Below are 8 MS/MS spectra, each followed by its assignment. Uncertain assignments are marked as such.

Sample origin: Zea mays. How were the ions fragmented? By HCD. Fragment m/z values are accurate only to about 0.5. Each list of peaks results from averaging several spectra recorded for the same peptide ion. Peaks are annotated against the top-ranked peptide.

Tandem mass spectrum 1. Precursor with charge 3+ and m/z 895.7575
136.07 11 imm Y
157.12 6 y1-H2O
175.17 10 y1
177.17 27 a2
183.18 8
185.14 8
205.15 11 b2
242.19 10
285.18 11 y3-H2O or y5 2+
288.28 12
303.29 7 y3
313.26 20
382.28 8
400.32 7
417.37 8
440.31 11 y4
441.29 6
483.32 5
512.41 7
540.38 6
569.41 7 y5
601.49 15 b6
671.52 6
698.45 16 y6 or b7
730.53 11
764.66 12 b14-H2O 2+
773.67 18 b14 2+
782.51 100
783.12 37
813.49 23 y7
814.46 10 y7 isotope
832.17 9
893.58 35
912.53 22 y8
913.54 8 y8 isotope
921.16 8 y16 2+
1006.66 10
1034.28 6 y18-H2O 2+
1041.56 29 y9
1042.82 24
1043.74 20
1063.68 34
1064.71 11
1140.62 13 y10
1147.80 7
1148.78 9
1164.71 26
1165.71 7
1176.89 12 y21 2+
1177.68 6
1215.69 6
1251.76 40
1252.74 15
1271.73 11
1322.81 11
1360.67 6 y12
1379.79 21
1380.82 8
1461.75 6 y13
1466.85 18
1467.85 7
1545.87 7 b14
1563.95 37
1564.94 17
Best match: GFEGPLPFHLETGYVEVDEEHGAR, almost certain
Elemental formula: C121H173N31O39 | Monoisotopic mass: 2684.2507 Da | Bonds covered: 14 of 23 | Residues the ladder does not order: G1-F2, G4-L6, P7-F8, H9-E11, G13-Y14, D18-E19, G22-A23

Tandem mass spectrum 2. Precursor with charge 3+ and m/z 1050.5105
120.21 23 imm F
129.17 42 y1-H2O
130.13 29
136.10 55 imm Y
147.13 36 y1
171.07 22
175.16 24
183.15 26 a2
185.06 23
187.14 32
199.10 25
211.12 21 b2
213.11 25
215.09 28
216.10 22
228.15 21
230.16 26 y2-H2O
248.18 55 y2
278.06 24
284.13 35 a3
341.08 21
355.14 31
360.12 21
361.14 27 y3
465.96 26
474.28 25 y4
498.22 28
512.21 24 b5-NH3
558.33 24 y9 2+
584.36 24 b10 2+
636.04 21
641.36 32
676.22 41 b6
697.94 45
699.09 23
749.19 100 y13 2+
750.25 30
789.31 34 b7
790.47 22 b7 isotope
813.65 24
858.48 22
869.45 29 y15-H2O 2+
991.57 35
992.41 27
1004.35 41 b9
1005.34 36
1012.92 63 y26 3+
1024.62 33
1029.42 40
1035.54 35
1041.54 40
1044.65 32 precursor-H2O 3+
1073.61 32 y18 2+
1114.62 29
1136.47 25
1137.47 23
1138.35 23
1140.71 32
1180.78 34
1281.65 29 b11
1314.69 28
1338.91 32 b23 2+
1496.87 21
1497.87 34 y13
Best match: IPTC(+57.02)GM(+15.99)ISQYNLEEPEGVHN(+0.98)LFEIITK, about even or IPTC(+57.02)GM(+15.99)ISQYN(+0.98)LEEPEGVHNLFEIITK, less likely or IPTC(+57.02)GM(+15.99)ISQ(+0.98)YNLEEPEGVHNLFEIITK, less likely
These differ only in where the modification sits.

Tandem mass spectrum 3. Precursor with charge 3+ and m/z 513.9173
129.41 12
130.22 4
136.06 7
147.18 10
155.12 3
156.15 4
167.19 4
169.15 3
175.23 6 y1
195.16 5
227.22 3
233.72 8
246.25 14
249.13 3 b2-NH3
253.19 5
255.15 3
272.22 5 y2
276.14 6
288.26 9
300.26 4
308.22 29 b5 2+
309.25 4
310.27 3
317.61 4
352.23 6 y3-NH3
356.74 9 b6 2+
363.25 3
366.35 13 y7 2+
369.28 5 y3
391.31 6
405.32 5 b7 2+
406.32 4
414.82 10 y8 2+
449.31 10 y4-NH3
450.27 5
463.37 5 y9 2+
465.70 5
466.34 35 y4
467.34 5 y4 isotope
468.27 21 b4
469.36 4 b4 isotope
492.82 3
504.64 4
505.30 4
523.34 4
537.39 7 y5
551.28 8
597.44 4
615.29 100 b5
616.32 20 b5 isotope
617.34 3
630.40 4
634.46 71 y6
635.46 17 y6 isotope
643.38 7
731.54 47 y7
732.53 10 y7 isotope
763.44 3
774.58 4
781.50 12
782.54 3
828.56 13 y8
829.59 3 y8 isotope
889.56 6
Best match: HQSDM(+15.99)PPPPAPPPR, almost certain
Elemental formula: C67H102N20O20S | Monoisotopic mass: 1538.7300 Da | Bonds covered: 10 of 13 | Residues the ladder does not order: H1-D4

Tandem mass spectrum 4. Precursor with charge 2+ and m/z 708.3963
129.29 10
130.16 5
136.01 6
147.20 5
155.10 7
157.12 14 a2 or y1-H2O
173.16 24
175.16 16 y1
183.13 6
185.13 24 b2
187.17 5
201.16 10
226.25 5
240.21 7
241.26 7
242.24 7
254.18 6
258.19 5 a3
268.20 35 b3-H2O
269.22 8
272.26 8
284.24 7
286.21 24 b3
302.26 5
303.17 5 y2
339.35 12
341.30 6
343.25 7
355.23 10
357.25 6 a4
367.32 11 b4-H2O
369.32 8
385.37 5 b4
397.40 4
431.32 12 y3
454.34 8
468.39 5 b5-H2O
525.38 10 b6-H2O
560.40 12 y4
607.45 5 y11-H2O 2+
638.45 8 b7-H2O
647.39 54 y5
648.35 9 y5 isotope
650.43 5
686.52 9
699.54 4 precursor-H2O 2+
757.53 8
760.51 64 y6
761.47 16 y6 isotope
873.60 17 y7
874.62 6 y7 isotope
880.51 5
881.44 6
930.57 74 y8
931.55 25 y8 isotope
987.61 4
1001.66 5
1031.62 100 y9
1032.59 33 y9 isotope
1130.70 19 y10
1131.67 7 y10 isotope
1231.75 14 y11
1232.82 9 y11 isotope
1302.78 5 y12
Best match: IATVTGILSEQQR, almost certain
Elemental formula: C60H106N18O21 | Monoisotopic mass: 1414.7780 Da | Bonds covered: 12 of 12 | Residues the ladder does not order: none

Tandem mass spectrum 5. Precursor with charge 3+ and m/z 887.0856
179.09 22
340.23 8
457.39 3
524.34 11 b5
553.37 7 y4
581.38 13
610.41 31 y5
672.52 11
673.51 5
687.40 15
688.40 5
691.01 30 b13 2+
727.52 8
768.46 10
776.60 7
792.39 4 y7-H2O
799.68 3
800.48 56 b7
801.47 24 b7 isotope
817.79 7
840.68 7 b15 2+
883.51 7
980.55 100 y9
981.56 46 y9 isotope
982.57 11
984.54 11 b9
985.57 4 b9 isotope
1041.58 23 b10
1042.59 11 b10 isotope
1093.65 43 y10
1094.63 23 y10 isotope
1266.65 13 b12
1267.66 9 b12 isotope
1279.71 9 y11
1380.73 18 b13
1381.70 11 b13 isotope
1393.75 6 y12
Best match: IGSEHFEPSGPQNWIVAAEGQDYK, highly likely
Elemental formula: C119H171N31O39 | Monoisotopic mass: 2658.2350 Da | Bonds covered: 10 of 23 | Residues the ladder does not order: I1-H5, F6-E7, P8-S9, P11-Q12, V16-E19, Q21-K24

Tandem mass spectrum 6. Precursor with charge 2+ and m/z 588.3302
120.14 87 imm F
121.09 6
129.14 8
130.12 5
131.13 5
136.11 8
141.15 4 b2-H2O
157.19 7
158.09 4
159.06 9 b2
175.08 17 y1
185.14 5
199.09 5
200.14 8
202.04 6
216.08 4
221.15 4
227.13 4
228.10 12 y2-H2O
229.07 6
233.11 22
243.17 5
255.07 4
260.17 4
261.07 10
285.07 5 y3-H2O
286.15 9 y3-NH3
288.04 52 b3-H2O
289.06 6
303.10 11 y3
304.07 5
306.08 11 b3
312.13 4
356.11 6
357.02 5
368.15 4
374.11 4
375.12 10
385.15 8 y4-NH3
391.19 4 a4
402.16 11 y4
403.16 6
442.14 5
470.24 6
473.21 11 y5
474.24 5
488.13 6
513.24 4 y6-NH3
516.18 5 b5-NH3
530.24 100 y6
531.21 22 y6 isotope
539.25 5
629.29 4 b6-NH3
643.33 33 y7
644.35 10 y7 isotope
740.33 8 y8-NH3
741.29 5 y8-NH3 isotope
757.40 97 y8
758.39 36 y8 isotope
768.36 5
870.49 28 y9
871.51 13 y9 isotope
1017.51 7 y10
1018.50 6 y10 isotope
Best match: GTFINIGAVGAR, almost certain
Elemental formula: C52H86N16O15 | Monoisotopic mass: 1174.6459 Da | Bonds covered: 9 of 11 | Residues the ladder does not order: G1-T2, G10-A11

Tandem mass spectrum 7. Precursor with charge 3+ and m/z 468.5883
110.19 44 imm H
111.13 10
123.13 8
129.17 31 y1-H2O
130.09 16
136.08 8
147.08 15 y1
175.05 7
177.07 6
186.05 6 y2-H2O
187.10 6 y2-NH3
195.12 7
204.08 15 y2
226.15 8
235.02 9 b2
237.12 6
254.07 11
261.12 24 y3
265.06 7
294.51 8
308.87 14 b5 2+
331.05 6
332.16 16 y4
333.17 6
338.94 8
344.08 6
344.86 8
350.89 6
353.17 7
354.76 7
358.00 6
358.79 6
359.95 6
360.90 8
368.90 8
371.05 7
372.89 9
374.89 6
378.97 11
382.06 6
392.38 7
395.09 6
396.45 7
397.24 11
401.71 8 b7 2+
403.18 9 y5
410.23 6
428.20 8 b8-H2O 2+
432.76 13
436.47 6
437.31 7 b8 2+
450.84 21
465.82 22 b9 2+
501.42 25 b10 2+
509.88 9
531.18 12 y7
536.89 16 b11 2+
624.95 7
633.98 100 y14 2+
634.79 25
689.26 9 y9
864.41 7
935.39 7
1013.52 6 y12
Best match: HPRPQVSAGAAAGGK, almost certain
Elemental formula: C59H98N22O18 | Monoisotopic mass: 1402.7429 Da | Bonds covered: 13 of 14 | Residues the ladder does not order: P4-Q5

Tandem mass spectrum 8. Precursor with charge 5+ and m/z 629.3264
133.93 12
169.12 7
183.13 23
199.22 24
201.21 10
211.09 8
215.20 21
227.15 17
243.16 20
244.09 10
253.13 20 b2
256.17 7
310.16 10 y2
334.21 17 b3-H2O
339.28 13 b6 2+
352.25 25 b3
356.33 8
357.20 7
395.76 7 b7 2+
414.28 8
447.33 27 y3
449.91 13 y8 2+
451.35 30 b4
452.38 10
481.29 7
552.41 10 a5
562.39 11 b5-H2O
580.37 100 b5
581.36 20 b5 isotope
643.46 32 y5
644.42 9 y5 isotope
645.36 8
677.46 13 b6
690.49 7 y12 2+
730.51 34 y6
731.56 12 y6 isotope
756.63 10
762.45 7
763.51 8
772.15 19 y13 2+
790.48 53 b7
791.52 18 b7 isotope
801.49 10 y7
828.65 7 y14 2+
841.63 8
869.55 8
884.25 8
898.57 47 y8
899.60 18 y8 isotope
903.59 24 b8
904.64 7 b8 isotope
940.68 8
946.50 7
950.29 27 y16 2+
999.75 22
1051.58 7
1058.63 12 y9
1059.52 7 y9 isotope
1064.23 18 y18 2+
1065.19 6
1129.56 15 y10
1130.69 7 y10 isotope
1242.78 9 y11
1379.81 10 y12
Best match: HDVVEPILLEVDQIYHLAC(+57.02)PASPVHYK, almost certain
Elemental formula: C144H220N36O41S | Monoisotopic mass: 3141.5957 Da | Bonds covered: 21 of 26 | Residues the ladder does not order: H1-D2, E10-V11, D12-Q13, P23-V24, Y26-K27